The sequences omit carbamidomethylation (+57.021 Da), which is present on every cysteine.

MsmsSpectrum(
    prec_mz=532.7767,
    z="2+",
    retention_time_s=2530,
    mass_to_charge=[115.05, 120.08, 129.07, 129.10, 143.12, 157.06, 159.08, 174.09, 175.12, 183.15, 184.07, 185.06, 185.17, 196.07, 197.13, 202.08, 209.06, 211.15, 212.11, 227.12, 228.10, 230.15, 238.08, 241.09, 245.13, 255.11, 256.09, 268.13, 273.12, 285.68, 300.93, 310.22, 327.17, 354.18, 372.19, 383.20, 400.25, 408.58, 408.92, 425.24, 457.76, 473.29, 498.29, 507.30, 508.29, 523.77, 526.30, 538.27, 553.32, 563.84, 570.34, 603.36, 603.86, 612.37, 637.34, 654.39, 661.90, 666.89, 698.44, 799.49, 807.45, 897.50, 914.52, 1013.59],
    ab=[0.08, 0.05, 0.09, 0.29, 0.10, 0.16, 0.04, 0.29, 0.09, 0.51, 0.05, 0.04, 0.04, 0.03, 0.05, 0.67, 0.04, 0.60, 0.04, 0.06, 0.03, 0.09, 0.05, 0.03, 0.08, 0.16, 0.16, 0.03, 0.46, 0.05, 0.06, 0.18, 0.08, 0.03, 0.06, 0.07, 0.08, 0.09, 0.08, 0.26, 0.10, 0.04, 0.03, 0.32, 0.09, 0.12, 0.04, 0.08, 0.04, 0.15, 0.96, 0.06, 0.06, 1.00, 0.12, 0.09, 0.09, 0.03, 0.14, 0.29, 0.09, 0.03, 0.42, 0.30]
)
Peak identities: {"120.08": "imm F", "175.12": "y1", "241.09": "b2-NH3", "523.77": "precursor-H2O++", "637.34": "y5", "807.45": "y7"}
Peptide: QEGIVSFER
Confidence in the match: 0.80
Measured neutral mass: 1063.539 Da

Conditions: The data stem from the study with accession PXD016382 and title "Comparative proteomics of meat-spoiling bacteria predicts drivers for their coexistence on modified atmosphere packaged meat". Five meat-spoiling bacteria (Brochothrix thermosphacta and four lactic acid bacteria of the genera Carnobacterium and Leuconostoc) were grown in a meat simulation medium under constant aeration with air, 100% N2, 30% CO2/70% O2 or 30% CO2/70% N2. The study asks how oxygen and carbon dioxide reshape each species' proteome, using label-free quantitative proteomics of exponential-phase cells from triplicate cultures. Sample details: material: bacterial cells; medium: meat simulation medium; time: exponential growth phase. For digestion, trypsin was used. Which instrument and fragmentation? Q Exactive HF-X and HCD.